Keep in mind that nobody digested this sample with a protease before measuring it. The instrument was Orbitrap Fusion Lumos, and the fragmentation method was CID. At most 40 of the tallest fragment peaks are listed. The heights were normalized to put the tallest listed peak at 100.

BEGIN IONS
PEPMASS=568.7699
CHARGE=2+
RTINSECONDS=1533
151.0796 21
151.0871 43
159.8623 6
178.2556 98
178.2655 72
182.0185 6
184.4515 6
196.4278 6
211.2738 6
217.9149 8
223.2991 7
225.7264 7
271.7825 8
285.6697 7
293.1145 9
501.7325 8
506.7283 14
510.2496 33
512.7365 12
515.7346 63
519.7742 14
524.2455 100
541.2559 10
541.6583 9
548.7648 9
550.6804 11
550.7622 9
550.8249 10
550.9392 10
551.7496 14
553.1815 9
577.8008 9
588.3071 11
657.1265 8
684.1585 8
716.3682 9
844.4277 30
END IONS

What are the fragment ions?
{"293.1145": "b2", "515.7346": "b8-NH3++", "524.2455": "b8++", "588.3071": "y5", "716.3682": "y6", "844.4277": "y7"}

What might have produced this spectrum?
YEQQRDNLA (very high)

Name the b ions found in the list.
b2 and b8.